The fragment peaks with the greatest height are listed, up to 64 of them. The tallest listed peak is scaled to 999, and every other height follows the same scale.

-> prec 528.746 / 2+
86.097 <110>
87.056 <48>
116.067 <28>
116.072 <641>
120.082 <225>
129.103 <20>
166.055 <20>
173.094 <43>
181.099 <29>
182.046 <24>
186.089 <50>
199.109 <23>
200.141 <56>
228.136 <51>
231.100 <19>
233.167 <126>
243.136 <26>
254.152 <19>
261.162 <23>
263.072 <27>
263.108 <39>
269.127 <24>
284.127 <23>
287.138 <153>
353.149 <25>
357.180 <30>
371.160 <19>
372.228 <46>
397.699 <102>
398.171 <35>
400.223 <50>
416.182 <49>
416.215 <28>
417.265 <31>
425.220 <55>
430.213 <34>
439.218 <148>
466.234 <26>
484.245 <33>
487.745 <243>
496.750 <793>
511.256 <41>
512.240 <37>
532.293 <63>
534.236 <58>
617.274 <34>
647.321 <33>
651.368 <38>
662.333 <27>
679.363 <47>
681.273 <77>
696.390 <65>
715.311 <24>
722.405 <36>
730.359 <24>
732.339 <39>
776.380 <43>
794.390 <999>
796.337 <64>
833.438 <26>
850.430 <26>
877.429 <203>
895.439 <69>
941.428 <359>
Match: FIRDFDM(ox)P
Confidence in the match: near certain
Close rivals: nothing close
Modifications: oxidation on M7 | Molecular formula: C48H69N11O14S | Calculated mass: 1055.4746 Da | Explained intensity: 68% | Bonds covered: 6 of 7 | Residues whose order the peaks leave open: F1-I2
What each peak is: 86.097 [imm L/I], 116.072 [y1+], 120.082 [imm F], 199.109 [y2-CH4SO+], 233.167 [a2+], 261.162 [b2+], 263.072 [internal DM(ox)], 263.108 [y2+], 397.699 [b6++], 417.265 [b3+], 496.750 [precursor-CH4SO++], 532.293 [b4+], 534.236 [internal RDFD], 651.368 [a5+], 662.333 [b5-NH3+], 679.363 [b5+], 732.339 [y6-CH4SO+], 776.380 [b6-H2O+], 794.390 [b6+], 796.337 [y6+], 877.429 [b7-CH4SO+], 941.428 [b7+]

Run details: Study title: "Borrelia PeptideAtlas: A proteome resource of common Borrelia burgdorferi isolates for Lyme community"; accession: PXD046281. This one is from Borreliella burgdorferi. Recorded for this sample: run type: fraction series; strain: B31-5A4; extract: total proteome, high pH reversed-phase fractionation; fraction: fraction 14.